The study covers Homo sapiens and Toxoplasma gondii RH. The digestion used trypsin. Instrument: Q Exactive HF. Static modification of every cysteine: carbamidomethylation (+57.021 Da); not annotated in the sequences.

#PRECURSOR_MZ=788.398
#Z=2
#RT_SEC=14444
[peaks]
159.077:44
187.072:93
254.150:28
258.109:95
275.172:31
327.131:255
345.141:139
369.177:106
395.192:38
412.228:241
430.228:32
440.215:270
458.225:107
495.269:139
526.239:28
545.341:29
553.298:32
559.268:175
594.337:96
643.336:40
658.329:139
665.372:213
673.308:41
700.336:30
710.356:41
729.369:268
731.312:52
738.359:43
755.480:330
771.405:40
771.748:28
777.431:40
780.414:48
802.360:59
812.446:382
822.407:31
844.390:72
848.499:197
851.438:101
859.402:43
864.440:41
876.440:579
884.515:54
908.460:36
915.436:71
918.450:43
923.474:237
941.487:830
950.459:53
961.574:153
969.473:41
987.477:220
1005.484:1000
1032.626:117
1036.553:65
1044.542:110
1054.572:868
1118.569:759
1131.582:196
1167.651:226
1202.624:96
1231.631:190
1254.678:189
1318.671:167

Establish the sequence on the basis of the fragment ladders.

Neutral precursor mass: 1574.781 Da, from m/z 788.398 at charge 2+.

y ions in order from the C-terminus, measured from water plus a proton (19.018):
y ion 275.172: +256.154 = tentatively K + Q, order unknown
y ion 412.228: +137.056 = H
y ion 559.268: +147.040 = M(+15.99)
y ion 658.329: +99.061 = V
y ion 729.369: +71.040 = A
y ion 876.440: +147.071 = F
y ion 1005.484: +129.044 = E
y ion 1118.569: +113.085 = L/I
y ion 1318.671: +200.102 = tentatively L/I + S, or T + V, order unknown
The last y ion falls 257.12 short of MH+, which corresponds to tentatively A + W, or E + K, or E + Q, order unknown

b ladder from the N-terminus, baseline proton = 1.007:
b ion 187.072: +186.065 = tentatively W, or A + D, or E + G, order unknown
b ion 258.109: +71.037 = A
b ion 345.141: +87.032 = S
b ion 458.225: +113.084 = L/I
b ion 918.450: +460.225 = a gap (residues unknown)

The steps fix [186.065]ASLLEFAVM[+15.9949]H[256.154], where a mass stands for residues that they leave open. L is written for L/I.

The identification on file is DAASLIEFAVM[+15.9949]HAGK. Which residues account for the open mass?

The gap of 186.065 is DA, calculated 186.064.
The gap of 256.154 is AGK, calculated 256.154.
Its calculated mass is 1574.776 Da, and the precursor gives 1574.781.

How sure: 0.99
Explained peaks:
y3+: 275.172
y4+: 412.228
y5+: 559.268
y6+: 658.329
y7+: 729.369
y8+: 876.440
y9+: 1005.484
y10+: 1118.569
y12+: 1318.671
b2+: 187.072
b3+: 258.109
b4+: 345.141
b5+: 458.225
b9+: 918.450
y5-CH4SO+: 495.269
y6-CH4SO+: 594.337
y7-CH4SO+: 665.372
y8-CH4SO+: 812.446
y9-CH4SO+: 941.487
y9-H2O+: 987.477
y10-CH4SO+: 1054.572
y11-CH4SO+: 1167.651
y12-CH4SO+: 1254.678
b4-H2O+: 327.131
b5-H2O+: 440.215
b6-H2O+: 553.298
a2+: 159.077
a5+: 430.228